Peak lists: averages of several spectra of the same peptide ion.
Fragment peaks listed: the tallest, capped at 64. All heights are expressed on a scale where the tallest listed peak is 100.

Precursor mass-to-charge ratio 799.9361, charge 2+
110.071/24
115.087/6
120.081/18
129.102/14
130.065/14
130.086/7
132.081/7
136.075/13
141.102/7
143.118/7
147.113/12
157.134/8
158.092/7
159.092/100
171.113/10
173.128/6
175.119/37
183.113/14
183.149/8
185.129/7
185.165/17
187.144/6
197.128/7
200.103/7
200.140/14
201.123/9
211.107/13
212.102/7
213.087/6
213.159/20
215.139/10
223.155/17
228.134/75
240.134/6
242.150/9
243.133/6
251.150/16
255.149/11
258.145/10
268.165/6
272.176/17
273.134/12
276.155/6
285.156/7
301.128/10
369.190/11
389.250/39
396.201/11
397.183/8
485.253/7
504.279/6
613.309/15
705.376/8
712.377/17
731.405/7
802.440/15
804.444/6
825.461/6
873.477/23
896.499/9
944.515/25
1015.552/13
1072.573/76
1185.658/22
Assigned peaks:
- 175.119: y_1
- 389.250: y_3
- 504.279: y_4
- 731.405: y_6
- 802.440: y_7
- 873.477: y_8
- 944.515: y_9
- 1015.552: y_10
- 1072.573: y_11
- 1185.658: y_12
- 228.134: b_2
- 158.092: y_1-NH3
- 211.107: b_2-NH3
- 396.201: b_3-H2O
- 397.183: b_3-NH3
- 200.140: a_2
- 143.118: internal-LG-CO
- 171.113: internal-LG
- 187.144: internal-TL-CO
- 197.128: internal-TL-H2O
- 200.103: internal-GAA
- 215.139: internal-TL
- 242.150: internal-LGA
- 273.134: internal-NW-CO
- 285.156: internal-AAAA
- 301.128: internal-NW
- 159.092: immonium W
Proposed sequence: INWLGAAAANIDTLR
Match probability: 99%
Modified residues: none
Chemical formula: C71H115N21O21
Intensity explained: 59%
Order not shown by the fragments: I1-N2, N10-I11, T13-L14

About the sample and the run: The sample material stems from Escherichia coli. MS/MS fragmentation: HCD.